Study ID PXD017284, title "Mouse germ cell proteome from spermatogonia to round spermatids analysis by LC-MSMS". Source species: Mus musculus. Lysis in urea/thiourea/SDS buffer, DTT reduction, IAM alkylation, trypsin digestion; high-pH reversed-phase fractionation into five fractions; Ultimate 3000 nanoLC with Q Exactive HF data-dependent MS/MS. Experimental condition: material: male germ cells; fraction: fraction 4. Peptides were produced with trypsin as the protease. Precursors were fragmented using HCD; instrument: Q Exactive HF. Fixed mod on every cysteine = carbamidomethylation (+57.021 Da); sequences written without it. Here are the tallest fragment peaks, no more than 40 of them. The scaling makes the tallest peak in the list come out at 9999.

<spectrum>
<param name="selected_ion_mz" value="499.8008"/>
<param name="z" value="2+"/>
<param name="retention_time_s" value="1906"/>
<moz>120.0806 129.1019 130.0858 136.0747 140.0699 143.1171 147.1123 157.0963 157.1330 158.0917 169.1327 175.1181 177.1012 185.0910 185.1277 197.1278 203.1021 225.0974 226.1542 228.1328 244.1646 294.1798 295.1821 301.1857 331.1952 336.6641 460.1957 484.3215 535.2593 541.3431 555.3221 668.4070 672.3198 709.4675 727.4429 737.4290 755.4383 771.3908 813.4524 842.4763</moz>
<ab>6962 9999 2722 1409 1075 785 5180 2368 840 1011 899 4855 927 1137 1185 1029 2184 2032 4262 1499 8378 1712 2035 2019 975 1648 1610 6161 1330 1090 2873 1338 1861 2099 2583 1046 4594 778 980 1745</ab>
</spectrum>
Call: RVGLELSPK - 0.99
Modified residues: none
Molecular formula: C44H79N13O13
Error: -5.0 ppm
Matched intensity: 44%
Observed mass: 997.587 Da
Assignments:
| m/z | ion |
|---|---|
| 147.1123 | y1+ |
| 244.1646 | y2+ |
| 331.1952 | y3+ |
| 555.3221 | b5+ |
| 668.4070 | b6+ |
| 755.4383 | b7+ |
| 129.1019 | y1-H2O+ |
| 130.0858 | y1-NH3+ |
| 226.1542 | y2-H2O+ |
| 737.4290 | b7-H2O+ |
| 727.4429 | a7+ |